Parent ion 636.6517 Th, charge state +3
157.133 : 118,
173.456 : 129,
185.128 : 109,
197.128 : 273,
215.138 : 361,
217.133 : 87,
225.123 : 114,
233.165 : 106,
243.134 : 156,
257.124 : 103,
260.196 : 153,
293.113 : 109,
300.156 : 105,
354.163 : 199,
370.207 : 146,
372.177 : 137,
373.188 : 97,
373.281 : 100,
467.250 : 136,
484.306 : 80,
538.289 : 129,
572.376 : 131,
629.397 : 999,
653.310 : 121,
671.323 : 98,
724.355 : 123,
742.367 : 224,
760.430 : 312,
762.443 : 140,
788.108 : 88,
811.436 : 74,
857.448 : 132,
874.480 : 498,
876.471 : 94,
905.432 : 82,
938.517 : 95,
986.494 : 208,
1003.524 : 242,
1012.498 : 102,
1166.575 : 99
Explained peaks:
* 157.133 = int LA-CO
* 185.128 = int LA
* 215.138 = a2
* 225.123 = b2-H2O
* 243.134 = b2
* 257.124 = int GAQ
* 260.196 = y2
* 293.113 = int YE
* 300.156 = int LAD
* 354.163 = b3-H2O
* 370.207 = int GAQL
* 372.177 = b3
* 373.281 = y3
* 467.250 = b4-H2O
* 484.306 = y4-NH3
* 538.289 = b5-H2O
* 572.376 = y5
* 629.397 = y6
* 653.310 = b6-H2O
* 671.323 = b6
* 724.355 = b7-H2O
* 742.367 = b7
* 760.430 = y7
* 857.448 = y8-NH3
* 874.480 = y8
* 905.432 = b8
* 986.494 = y9-NH3
* 1003.524 = y9
* 1166.575 = y10
ID: EIELADAYENMGAQLIK (prob. 99%)
Molecular formula: C83H134N20O29S; Mass error: -0.7 ppm; Matched intensity: 81%; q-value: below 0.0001; Source protein: Chaperonin GroEL (groL, A0A3E2VRF1); Residues: 58-74; Measured neutral mass: 1906.933 Da; Stretches of unproven order: E1-I2, L4-D6, A13-Q14, I16-K17

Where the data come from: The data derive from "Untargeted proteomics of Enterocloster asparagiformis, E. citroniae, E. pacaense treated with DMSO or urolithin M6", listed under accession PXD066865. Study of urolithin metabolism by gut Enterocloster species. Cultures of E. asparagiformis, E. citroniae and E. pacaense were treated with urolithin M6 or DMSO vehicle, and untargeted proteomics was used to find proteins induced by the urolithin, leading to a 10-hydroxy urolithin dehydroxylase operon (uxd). The sample: material: cell lysate; treatment: vehicle (DMSO); time: 4 h. The proteins underwent trypsin digestion. Acquisition instrument: Orbitrap Fusion.